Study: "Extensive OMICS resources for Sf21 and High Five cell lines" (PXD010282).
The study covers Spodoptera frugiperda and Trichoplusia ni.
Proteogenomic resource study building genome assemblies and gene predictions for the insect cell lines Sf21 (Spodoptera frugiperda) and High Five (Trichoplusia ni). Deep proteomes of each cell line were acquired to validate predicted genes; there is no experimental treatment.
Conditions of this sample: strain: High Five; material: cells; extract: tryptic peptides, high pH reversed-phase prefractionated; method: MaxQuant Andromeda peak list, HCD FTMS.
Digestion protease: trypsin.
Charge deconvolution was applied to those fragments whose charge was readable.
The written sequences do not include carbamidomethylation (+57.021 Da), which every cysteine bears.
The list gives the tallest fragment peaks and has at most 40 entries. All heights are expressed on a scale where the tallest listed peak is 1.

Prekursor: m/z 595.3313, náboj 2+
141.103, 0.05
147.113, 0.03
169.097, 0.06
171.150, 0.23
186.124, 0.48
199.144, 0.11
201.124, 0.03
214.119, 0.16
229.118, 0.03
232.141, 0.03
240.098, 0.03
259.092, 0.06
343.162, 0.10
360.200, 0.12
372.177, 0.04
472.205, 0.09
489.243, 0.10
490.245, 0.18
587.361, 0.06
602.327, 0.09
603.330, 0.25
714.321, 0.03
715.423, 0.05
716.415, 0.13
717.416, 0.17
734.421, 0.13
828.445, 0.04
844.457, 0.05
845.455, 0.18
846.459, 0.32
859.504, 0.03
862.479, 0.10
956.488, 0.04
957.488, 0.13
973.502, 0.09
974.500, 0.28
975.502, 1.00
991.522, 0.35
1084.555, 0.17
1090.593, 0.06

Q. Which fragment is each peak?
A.
y1: 147.113
a2: 171.150
b2: 199.144
y6: 734.421
y7-NH3: 845.455
y7: 862.479
y8-NH3: 974.500
y8: 991.522
y9: 1090.593

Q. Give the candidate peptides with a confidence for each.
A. VVEQFNNVLK (firm)

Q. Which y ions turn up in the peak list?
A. y1, y6, y7, y8 and y9.

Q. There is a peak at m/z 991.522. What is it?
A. It is y8 at m/z 991.522: the last 8 residues (EQFNNVLK), charge 1+.